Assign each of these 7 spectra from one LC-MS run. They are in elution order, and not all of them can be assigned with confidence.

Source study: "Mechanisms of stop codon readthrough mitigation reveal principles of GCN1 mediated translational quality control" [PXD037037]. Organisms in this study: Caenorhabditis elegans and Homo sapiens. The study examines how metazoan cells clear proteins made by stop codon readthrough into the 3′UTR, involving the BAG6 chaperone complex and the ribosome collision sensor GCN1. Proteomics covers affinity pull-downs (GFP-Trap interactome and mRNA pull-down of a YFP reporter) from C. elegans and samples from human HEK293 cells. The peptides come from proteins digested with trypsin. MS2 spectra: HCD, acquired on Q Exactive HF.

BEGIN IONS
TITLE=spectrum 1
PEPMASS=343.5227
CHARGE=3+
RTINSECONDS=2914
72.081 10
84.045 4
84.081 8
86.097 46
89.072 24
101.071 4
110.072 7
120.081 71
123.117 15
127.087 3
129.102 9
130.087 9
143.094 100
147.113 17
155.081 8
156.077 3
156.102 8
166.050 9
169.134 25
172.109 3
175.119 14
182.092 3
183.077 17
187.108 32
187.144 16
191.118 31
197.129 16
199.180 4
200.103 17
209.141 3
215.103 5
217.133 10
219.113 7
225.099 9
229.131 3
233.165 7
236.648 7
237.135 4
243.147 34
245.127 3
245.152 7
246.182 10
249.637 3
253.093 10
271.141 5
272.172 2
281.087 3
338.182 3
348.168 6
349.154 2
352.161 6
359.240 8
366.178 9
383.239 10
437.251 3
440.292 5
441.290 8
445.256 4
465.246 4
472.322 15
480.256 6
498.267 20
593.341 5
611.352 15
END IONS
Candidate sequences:
- TIPWLENR - 0.45
Matched peaks:
immonium L/I	86.097
b4	498.267
b2-18	197.129
a2	187.144
b5	611.352
y1	175.119
b4-18	480.256
b5-18	593.341
immonium E-18	84.045

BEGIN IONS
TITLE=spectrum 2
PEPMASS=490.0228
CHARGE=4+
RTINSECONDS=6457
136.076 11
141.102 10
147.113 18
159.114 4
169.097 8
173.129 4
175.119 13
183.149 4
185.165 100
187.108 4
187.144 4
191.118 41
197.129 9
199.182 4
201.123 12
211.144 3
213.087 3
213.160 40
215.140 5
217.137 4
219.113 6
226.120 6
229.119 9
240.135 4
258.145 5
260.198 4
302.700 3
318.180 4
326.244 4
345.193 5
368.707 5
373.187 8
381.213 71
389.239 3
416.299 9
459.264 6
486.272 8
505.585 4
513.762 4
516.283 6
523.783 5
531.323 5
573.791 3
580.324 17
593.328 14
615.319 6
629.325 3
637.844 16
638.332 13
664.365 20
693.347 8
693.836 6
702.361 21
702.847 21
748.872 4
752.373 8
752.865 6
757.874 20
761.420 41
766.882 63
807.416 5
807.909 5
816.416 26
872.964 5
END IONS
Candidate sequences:
- IVLVEEDLERTEDRLK - 0.99
Calculated monoisotopic mass: 1956.0528 Da; Explained intensity: 64%; Taxon: Caenorhabditis elegans
Matched peaks:
a2	185.165
y6(2+)	381.213
y12(2+)	766.882
y6	761.420
b2	213.160
y13(2+)	816.416
y11(2+)	702.361
y12-18(2+)	757.874
y1	147.113
y9(2+)	580.324
y10(2+)	637.844
VE-28 internal	201.123
y3	416.299
VE internal	229.119
y11-18(2+)	693.347
y11-17(2+)	693.836
y7(2+)	459.264
y13-17(2+)	807.909
y8(2+)	523.783
y13-18(2+)	807.416
y4	531.323
y14(2+)	872.964
y2	260.198
b3	326.244
y10-17(2+)	629.325

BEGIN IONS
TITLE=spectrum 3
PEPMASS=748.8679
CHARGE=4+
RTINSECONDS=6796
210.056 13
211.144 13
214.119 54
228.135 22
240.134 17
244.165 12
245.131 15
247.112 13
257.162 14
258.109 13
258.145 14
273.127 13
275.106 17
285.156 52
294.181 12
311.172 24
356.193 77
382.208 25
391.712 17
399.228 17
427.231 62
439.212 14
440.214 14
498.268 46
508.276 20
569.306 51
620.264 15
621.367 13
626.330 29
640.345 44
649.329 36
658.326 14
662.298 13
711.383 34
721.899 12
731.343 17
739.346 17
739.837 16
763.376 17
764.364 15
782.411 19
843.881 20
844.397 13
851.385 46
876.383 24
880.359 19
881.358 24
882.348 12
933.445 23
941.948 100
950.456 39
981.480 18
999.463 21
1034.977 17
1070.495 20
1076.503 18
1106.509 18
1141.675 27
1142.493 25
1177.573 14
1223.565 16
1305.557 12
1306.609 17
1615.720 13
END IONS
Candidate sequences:
- AAAAAAAAAAAAAADPVAGDHENIVSDSTQASR - 0.99
Calculated monoisotopic mass: 2991.4282 Da; Explained intensity: 58%; Taxon: Caenorhabditis elegans
Matched peaks:
y18(2+)	941.948
b5	356.193
b6	427.231
b3	214.119
b4	285.156
b8	569.306
b7	498.268
y8	851.385
b9	640.345
y9	950.456
y6	649.329
b10	711.383
y9-17	933.445
NI internal	228.135
y19(2+)	999.463
y21(2+)	1070.495
y16(2+)	843.881
b11	782.411
y12	1306.609
y20(2+)	1034.977
y7	764.364
y11	1177.573
a4	257.162
PVAGD internal	440.214
y15	1615.720
AAD internal	258.109

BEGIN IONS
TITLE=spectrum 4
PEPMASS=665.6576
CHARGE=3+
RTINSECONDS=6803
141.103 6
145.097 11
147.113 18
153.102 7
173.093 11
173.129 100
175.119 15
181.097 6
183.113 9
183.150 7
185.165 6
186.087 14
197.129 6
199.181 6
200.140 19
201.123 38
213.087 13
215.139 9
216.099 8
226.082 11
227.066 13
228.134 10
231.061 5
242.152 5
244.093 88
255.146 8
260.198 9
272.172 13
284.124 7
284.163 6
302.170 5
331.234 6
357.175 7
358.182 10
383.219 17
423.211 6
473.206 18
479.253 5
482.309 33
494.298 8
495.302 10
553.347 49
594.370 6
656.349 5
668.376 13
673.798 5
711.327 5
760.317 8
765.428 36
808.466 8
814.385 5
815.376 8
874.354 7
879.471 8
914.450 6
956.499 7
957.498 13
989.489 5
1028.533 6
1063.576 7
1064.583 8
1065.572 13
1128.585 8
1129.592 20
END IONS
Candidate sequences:
- DQIPM[Oxidation]LDTGENPDAPLPR - 0.99
Calculated monoisotopic mass: 1993.9415 Da; Explained intensity: 41%; Taxon: Caenorhabditis elegans
Matched peaks:
b2	244.093
y5	553.347
y7	765.428
y4	482.309
PM[Oxidation]LD internal	473.206
y7(2+)	383.219
y1	175.119
y2	272.172
b2-17	227.066
y6	668.376
b2-18	226.082
IPM[Oxidation] internal	358.182
y2-17	255.146
a2	216.099
y8	879.471
b3	357.175
PDA internal	284.124

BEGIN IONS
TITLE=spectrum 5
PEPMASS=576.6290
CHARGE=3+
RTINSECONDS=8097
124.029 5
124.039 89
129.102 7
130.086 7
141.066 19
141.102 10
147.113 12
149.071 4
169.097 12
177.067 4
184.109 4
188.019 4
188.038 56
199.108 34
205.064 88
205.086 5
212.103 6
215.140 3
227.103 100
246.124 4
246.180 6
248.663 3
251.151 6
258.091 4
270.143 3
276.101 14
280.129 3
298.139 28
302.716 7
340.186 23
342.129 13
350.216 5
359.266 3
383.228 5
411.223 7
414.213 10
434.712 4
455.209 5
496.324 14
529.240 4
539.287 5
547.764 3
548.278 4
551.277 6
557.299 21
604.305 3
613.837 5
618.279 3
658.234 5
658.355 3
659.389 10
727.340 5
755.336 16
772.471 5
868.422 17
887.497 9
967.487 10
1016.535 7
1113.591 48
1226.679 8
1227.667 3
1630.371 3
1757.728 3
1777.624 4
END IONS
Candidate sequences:
- GM[Oxidation]APELPEDLYHLVK - 0.99
Calculated monoisotopic mass: 1726.8600 Da; Explained intensity: 49%; Taxon: Caenorhabditis elegans
Matched peaks:
b2	205.064
y9	1113.591
APE internal	298.139
PEL internal	340.186
y9(2+)	557.299
b2-64	141.066
PEDLYH internal	755.336
y4	496.324
b3	276.101
PED internal	342.129
y1	147.113
LYH internal	414.213
y5	659.389
y7	887.497
y10	1226.679
APEL internal	411.223
y1-17	130.086
y8	1016.535
y1-18	129.102
y2	246.180
b3-64	212.103
y10(2+)	613.837
HLV internal	350.216
y6	772.471
a2	177.067
b3-18	258.091
DLYH internal	529.240
PEDLY internal	618.279
y3	359.266
APE-18 internal	280.129
y4(2+)	248.663

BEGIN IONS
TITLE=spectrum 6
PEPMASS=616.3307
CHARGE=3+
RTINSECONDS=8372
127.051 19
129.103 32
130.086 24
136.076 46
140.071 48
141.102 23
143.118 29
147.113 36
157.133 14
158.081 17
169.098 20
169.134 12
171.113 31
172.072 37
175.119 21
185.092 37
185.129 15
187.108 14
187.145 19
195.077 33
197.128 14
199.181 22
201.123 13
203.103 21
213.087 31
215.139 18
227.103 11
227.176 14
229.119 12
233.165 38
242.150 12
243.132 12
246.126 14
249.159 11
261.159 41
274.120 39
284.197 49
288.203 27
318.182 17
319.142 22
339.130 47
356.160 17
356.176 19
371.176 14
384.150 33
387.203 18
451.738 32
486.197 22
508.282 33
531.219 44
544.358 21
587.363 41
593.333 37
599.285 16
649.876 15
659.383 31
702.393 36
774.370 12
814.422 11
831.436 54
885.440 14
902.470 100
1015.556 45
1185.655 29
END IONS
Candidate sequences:
- APC[Carbamidomethyl]IIYIDEIDAIGRK - 0.90
Calculated monoisotopic mass: 1845.9659 Da; Explained intensity: 17%; Taxon: Caenorhabditis elegans
Matched peaks:
b7	831.436
immonium Y	136.076
y1	147.113
y1-18	129.103
y6	659.383
y1-17	130.086
a2	141.102
y5	544.358
b2	169.098

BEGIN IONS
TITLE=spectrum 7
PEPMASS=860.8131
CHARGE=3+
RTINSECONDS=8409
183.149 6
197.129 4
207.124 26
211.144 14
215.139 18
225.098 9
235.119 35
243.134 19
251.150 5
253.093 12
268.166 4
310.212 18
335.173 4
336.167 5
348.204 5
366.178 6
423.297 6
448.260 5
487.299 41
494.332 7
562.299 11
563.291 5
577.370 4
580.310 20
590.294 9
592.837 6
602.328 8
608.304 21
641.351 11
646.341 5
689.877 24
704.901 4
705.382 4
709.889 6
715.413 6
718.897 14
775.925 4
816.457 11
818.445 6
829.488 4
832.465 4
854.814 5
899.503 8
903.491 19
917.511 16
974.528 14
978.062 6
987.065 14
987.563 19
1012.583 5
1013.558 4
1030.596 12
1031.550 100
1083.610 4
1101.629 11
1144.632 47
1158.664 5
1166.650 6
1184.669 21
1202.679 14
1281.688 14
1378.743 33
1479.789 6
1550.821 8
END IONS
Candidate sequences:
- ELIDHPLVIATPHLGASTIDAQLR - 0.99
Calculated monoisotopic mass: 2579.4071 Da; Explained intensity: 92%; Taxon: Caenorhabditis elegans
Matched peaks:
y10	1031.550
y11	1144.632
y4	487.299
HP internal	235.119
y13	1378.743
HP-28 internal	207.124
y13(2+)	689.877
b5	608.304
b11-18	1184.669
a5	580.310
y8	903.491
b2	243.134
y19(2+) 13C	987.563
PLV internal	310.212
a2	215.139
b8	917.511
y9	974.528
y19(2+)	987.065
b13(2+)	718.897
b11	1202.679
y12	1281.688
PL internal	211.144
DH internal	253.093
b9	1030.596
y12(2+)	641.351
b10	1101.629
y7	816.457
DH-28 internal	225.098
b5-18	590.294
y15	1550.821
y5	602.328
b8-18	899.503
PLVIA internal	494.332
y14	1479.789
IDH internal	366.178
b13-18(2+)	709.889
b7	818.445
b11-18(2+)	592.837
PLVI internal	423.297
y19-18(2+)	978.062
y6	715.413
PL-28 internal	183.149
precursor-18(3+)	854.814
TPH internal	336.167
PHLGAS internal	563.291
HL internal	251.150
HPL internal	348.204
b9-18	1012.583
y15(2+)	775.925
y16(2+)	832.465
b10-18	1083.610